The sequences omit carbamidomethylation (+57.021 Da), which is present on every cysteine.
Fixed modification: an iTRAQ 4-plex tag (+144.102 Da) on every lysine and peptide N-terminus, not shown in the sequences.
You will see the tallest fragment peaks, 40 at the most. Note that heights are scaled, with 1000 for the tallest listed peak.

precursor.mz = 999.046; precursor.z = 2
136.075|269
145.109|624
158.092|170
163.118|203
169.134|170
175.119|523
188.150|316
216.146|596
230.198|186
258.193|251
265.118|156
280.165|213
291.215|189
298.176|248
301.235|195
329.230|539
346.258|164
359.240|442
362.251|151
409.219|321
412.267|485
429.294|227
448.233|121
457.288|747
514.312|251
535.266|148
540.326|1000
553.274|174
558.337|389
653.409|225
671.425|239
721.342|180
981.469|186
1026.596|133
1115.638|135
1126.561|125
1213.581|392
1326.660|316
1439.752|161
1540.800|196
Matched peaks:
m/z 175.119: y1
m/z 409.219: y3
m/z 1126.561: y9
m/z 1213.581: y10
m/z 1326.660: y11
m/z 1439.752: y12
m/z 1540.800: y13
m/z 216.146: b1
m/z 329.230: b2
m/z 457.288: b3
m/z 558.337: b4
m/z 671.425: b5
m/z 158.092: y1-NH3
m/z 981.469: y8-NH3
m/z 540.326: b4-H2O
m/z 653.409: b5-H2O
m/z 188.150: a1
m/z 301.235: a2
m/z 429.294: a3
m/z 265.118: internal-TY
m/z 280.165: internal-PVT-H2O
m/z 298.176: internal-PVT
m/z 136.075: Y immonium
m/z 145.109: whole tag
Peptide: ALQTILSQPVTYEAYR, secure, 99%
Mods: only the fixed ones | Elemental formula: C88[13C]3H145N22[15N]O27 | Calculated mass: 1996.0751 Da | Explained intensity: 71% | Backbone bonds with an ion: 9 of 15 | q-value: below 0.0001 | Protein: Bcl-2-like protein 13 (Bcl2l13, P59017) | Residues: 119-134 | Taxon: Mus musculus

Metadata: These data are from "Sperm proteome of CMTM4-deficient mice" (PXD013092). organism=Mus musculus. Conditions of this sample: material: sperm; itraq mix: Cmtm4 knockout and wild type. The digest was prepared with trypsin. The instrument was Q Exactive.